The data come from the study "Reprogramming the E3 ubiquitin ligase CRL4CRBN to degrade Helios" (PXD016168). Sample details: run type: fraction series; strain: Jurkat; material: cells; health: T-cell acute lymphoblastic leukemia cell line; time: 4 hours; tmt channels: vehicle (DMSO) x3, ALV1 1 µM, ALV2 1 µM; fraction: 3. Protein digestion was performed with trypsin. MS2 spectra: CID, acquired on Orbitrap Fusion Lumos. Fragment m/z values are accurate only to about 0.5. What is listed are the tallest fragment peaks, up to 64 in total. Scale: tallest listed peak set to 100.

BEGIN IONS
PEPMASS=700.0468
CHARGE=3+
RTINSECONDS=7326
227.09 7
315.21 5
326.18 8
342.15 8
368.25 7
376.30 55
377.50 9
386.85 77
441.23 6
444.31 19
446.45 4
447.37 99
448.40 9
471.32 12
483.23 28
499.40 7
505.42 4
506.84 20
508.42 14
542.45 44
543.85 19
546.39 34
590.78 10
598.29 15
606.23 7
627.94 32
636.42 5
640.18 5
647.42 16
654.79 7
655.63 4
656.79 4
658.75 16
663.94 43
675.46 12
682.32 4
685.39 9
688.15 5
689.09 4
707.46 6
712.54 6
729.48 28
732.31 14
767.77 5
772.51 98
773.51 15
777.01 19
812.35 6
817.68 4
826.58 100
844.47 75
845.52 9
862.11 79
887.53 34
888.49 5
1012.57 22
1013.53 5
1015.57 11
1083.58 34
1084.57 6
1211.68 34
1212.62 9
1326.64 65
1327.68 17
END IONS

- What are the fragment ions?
  y1 at 376.30, y2 at 447.37, y3 at 546.39, y4 at 675.46, y5 at 772.51, y5^2 at 386.85, y6 at 887.53, y6^2 at 444.31, y7 at 1015.57, y7^2 at 508.42, y8^2 at 543.85, y10^2 at 627.94, y11^2 at 685.39, b4 at 729.48, b5 at 844.47, b6^2 at 471.32, b7 at 1012.57, b7^2 at 506.84, b8 at 1083.58, b8^2 at 542.45, b9 at 1211.68, b10 at 1326.64, b10^2 at 663.94, b11^2 at 712.54, b12^2 at 777.01, b13^2 at 826.58, b14^2 at 862.11, y7-18^2 at 499.40, b10-18^2 at 654.79, b13-18^2 at 817.68, y2 M+1 at 448.40, y5 M+1 at 773.51, b5 M+1 at 845.52, y6 M+1 at 888.49, b7 M+1 at 1013.53, b8 M+1 at 1084.57, b9 M+1 at 1212.62, b10 M+1 at 1327.68

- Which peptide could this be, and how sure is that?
  [+229.1629]-AELWDPAAQDPEVAK[+229.1629] - 99%

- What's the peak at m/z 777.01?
  m/z 777.01 is due to b12^2, that is, the first 12 residues (AELWDPAAQDPE), charge 2+.